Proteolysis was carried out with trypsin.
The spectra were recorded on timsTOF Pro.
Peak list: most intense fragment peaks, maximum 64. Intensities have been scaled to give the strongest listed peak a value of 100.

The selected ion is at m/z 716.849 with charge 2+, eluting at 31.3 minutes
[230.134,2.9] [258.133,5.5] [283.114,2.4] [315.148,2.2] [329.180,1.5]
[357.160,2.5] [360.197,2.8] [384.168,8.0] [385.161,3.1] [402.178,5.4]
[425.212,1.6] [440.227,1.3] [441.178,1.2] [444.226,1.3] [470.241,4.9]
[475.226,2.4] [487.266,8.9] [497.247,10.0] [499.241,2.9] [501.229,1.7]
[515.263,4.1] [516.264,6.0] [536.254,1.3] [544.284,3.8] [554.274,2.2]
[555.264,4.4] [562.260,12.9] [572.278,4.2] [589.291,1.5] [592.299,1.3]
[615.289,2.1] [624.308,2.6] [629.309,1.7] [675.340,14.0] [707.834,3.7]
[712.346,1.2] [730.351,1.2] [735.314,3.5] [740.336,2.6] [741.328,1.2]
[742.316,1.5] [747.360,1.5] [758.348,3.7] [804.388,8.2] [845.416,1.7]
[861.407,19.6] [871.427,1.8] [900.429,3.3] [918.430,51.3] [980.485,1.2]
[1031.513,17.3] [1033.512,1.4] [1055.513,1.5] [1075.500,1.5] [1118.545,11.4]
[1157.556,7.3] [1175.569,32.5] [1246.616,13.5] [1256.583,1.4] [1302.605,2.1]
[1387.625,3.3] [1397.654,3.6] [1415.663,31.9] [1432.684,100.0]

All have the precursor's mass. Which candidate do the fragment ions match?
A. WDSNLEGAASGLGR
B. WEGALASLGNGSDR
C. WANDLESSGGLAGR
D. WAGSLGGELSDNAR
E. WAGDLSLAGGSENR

Option D. The matched b and y ions number 1 for A, 1 for B, 2 for C, 19 for D and 6 for E.

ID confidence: 99%
Matched peaks:
m/z 360.197: y3 +NAR
m/z 475.226: y4 +D
m/z 562.260: y5 +S
m/z 675.340: y6 +L
m/z 804.388: y7 +E
m/z 861.407: y8 +G
m/z 918.430: y9 +G
m/z 1031.513: y10 +L
m/z 516.264: y10++
m/z 1118.545: y11 +S
m/z 1175.569: y12 +G
m/z 1246.616: y13 +A
m/z 315.148: b3 +WAG
m/z 402.178: b4 +S
m/z 515.263: b5 +L
m/z 572.278: b6 +G
m/z 629.309: b7 +G
m/z 758.348: b8 +E
m/z 871.427: b9 +L
m/z 900.429: y9-H2O
m/z 1157.556: y12-H2O
m/z 615.289: y13-NH3++
m/z 384.168: b4-H2O
m/z 497.247: b5-H2O
m/z 554.274: b6-H2O
m/z 740.336: b8-H2O
m/z 487.266: a5
m/z 730.351: a8
m/z 707.834: precursor-H2O++
m/z 1432.684: precursor
m/z 329.180: int(AGSL)